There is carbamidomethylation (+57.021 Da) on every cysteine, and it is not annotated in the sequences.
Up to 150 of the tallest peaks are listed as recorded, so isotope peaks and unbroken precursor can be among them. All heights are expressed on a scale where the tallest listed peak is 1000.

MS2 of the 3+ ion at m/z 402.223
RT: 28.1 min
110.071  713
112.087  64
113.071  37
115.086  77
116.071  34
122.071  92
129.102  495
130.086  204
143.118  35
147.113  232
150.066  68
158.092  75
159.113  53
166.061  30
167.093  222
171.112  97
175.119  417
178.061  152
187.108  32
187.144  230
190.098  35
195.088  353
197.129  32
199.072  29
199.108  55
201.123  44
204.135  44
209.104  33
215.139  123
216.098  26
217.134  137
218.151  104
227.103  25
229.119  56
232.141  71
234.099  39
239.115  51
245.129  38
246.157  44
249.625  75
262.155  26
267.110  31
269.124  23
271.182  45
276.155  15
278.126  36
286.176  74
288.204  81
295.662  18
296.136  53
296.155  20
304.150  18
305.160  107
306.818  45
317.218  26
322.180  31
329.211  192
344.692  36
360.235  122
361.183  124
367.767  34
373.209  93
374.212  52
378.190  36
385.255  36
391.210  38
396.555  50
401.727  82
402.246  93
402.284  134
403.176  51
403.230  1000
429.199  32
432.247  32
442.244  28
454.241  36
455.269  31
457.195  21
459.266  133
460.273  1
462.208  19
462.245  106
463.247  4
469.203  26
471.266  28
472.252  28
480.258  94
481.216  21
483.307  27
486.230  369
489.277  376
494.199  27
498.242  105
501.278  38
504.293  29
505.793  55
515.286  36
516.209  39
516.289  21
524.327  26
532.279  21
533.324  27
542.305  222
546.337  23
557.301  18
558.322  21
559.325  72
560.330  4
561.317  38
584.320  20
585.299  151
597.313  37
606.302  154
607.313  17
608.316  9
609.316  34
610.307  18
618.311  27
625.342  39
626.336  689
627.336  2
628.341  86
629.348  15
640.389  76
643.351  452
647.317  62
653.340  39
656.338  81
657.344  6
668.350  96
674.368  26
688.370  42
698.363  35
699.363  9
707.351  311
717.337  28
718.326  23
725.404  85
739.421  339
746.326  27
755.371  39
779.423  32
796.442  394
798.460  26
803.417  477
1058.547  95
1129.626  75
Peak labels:
147.113 y1 +K
360.235 y3 +GR
489.277 y4 +E
626.336 y5 +H
725.404 y6 +V
796.442 y7 +A
455.269 y8²⁺ +I
505.793 y9²⁺ +T
195.088 b2 +GH
296.136 b3 +T
480.258 b5 +IA
1058.547 b10
129.102 y1-H2O
130.086 y1-NH3
471.266 y4-H2O
472.252 y4-NH3
609.316 y5-NH3
305.160 y5-NH3²⁺
1129.626 y10-H2O
278.126 b3-H2O
391.210 b4-H2O
462.245 b5-H2O
561.317 b6-H2O
167.093 a2
286.176 int TIA
110.071 immonium H
112.087 immonium R-NH3
463.247 b5-H2O isotope
627.336 y5 isotope
Putative IDs:
1. GHTIAVHEGRK	99%
Modified residues: none
Chemical formula: C51H85N19O15
Theoretical neutral mass: 1203.6473 Da
Explained intensity: 35%
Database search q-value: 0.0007
Measured neutral mass: 1203.647 Da
Termini: one end was not made by the enzyme

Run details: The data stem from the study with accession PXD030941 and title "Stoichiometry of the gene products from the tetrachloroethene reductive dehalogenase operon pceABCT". Proteins were digested with trypsin. What were the spectra measured on? Orbitrap Exploris 480.